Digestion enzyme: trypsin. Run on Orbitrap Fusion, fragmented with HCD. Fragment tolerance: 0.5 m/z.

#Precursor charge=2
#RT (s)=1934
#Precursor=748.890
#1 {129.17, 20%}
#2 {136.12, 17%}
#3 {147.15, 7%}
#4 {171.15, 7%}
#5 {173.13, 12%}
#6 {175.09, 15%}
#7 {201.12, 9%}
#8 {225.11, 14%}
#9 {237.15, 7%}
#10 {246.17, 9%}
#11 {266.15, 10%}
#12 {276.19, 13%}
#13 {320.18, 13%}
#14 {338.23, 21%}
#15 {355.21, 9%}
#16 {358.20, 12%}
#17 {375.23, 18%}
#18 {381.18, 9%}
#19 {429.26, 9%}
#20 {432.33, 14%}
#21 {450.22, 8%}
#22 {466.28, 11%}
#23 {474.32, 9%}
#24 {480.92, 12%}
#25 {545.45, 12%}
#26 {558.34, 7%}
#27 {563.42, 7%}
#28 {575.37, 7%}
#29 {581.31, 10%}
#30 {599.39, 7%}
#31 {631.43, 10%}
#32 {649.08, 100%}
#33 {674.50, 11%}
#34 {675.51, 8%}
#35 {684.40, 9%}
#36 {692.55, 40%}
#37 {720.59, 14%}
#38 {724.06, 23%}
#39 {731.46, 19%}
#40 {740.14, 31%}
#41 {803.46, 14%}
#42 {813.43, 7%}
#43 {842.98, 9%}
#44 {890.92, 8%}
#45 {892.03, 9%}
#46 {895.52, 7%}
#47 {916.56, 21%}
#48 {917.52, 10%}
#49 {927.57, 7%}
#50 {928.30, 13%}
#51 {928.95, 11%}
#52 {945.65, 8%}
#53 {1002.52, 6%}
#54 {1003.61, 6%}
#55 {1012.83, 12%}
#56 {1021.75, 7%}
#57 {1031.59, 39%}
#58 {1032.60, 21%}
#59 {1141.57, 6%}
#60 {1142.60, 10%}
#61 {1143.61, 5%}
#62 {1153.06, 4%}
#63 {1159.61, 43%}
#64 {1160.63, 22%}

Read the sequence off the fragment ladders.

Precursor at m/z 748.890 and 2+, hence neutral mass 1495.765 Da.

y series, C-terminal residue first, counted from water plus a proton (19.018):
y1 175.09: +156.07 = R
y2 276.19: +101.10 = T
y3 375.23: +99.04 = V
y4 432.33: +57.10 = G
y5 545.45: +113.12 = L/I
y6 674.50: +129.05 = E
y7 803.46: +128.96 = E
y8 916.56: +113.10 = L/I
y9 1031.59: +115.03 = D
y10 1159.61: +128.02 = K/Q
Beyond the last y ion, up to the whole peptide (MH+): 337.16 = residues not identified by this step

b series | from N-terminus | start H+ (1.007):
b2 201.12: +200.11 = a gap, perhaps A + E, or C + P, or L/I + S, or T + V
b3 338.23: +137.11 = H
b4 466.28: +128.05 = K/Q
b5 581.31: +115.03 = D

What the steps support is <200.11>H(K/Q)DLEELGVTR; they leave the rest open. Mass does not tell L from I, so L stands for either.

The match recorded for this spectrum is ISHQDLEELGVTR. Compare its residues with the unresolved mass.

200.11: IS, 200.116 by calculation
Peptide mass: 1495.763 Da (calculated).

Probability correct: 99%
Labelled peaks: 173.13 is a2, 175.09 is y1, 201.12 is b2, 276.19 is y2, 320.18 is b3-H2O, 338.23 is b3, 358.20 is y3-NH3, 375.23 is y3, 432.33 is y4, 466.28 is b4, 545.45 is y5, 563.42 is b5-H2O, 581.31 is b5, 649.08 is y11²⁺, 674.50 is y6, 692.55 is y12²⁺, 740.14 is precursor-H2O²⁺, 803.46 is y7, 916.56 is y8, 917.52 is y8 isotope, 1031.59 is y9, 1032.60 is y9 isotope, 1141.57 is y10-H2O, 1142.60 is y10-NH3, 1143.61 is y10-NH3 isotope, 1159.61 is y10, 1160.63 is y10 isotope